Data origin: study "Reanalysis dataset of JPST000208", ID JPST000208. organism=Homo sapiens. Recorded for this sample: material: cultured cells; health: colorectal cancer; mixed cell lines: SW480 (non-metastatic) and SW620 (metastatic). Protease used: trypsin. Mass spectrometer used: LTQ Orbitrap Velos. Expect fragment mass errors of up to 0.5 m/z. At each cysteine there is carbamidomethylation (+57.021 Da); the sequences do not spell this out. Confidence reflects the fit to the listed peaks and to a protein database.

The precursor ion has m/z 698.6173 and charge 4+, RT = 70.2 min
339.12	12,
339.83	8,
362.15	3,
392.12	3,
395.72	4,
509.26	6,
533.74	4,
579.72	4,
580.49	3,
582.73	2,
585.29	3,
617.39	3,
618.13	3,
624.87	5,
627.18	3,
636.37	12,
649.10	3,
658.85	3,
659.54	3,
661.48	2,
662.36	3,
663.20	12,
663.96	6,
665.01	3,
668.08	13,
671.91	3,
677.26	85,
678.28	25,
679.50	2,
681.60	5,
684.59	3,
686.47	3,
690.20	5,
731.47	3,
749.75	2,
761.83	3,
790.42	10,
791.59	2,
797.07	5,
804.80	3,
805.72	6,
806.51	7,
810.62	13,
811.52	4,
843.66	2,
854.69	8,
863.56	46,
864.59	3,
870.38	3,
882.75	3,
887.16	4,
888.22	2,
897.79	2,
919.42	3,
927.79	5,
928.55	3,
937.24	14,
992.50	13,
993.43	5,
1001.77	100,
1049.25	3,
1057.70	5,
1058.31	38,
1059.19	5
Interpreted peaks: 362.15 = y3 +SQK, 509.26 = y4 +F, 677.26 = y6 +PA, 339.12 = y6++, 790.42 = y7 +I, 919.42 = y8 +E, 636.37 = b12++, 863.56 = b16++, 1001.77 = b18++ +FE, 668.08 = b18+++, 1058.31 = b19++ +I, 992.50 = b18-H2O++, 937.24 = b17++ or y16-H2O++, 678.28 = y6 13C, 791.59 = y7 13C
Proposed sequence: EVVKTDSAATRIPELDFEIPAFSQK
Confidence: 0.90
Elemental formula: C125H199N31O41 | Calculated mass: 2790.4440 Da | Precursor mass error: -1.4 ppm | Matched intensity: 66% | Backbone bonds with an ion: 7 of 24 | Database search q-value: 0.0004 | Protein: Zinc finger protein ZPR1 (ZPR1, O75312) | Residues: 116-140 | Taxon: Homo sapiens